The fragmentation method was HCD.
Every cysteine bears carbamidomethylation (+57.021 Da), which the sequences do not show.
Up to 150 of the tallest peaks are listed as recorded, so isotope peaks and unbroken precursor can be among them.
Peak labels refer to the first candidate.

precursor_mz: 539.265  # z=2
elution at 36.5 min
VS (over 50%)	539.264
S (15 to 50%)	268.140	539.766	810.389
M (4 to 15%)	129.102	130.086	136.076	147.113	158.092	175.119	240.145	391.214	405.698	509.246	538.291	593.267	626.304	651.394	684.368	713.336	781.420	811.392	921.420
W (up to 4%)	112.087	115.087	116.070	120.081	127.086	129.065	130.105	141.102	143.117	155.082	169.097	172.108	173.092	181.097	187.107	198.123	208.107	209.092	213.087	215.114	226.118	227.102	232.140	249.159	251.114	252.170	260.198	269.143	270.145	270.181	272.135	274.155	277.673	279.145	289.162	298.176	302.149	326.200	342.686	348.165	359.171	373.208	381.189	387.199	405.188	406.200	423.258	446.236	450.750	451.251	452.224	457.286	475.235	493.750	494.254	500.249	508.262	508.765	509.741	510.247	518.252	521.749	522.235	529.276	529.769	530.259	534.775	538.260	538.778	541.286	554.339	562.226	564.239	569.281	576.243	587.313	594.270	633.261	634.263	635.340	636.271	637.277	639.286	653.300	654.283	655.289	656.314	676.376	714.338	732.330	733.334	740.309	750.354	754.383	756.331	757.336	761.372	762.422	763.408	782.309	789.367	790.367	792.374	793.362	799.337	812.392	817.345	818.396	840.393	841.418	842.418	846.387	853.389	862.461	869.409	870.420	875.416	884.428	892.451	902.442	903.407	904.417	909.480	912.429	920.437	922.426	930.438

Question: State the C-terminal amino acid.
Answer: R (arginine).

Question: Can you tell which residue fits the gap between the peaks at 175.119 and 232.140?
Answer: Spacing 57.021 -> glycine (G), residue mass 57.021.

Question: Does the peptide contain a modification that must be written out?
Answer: Yes, report cyclisation to pyroglutamate on the N-terminus.

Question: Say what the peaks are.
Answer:
175.119	y1
232.140	y2
289.162	y3
452.224	y4
509.246	y5
656.314	y6
713.336	y7
810.389	y8
405.698	y8^2+
268.140	b2
569.281	b5
626.304	b6
789.367	b7
846.387	b8
903.407	b9
158.092	y1-NH3
215.114	y2-NH3
272.135	y3-NH3
639.286	y6-NH3
793.362	y8-NH3
475.235	y9-NH3^2+
251.114	b2-NH3
348.165	b3-NH3
405.188	b4-NH3
240.145	a2
541.286	a5
761.372	a7
818.396	a8
875.416	a9
530.259	p-H2O^2+
539.264	p^2+
127.086	PG-CO internal
155.082	PG internal
302.149	PGF internal
359.171	PGFG internal
522.235	PGFGY internal
112.087	immonium R-NH3
120.081	immonium F
136.076	immonium Y
269.143	b2 isotope
406.200	y8^2+ isotope
510.247	y5 isotope
539.766	p^2+ isotope
714.338	y7 isotope
790.367	b7 isotope
811.392	y8 isotope
812.392	y8 2nd isotope
904.417	b9 isotope

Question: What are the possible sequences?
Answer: (-17.03)-QRPGFGYGGR
ID confidence: 0.99
Could also be: nothing close

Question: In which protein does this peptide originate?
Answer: Myelin basic protein (MBP, P02686), residues 255 to 264.

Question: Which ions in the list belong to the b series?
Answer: b2, b5, b6, b7, b8 and b9.

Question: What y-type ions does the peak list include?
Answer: y1, y2, y3, y4, y5, y6, y7 and y8.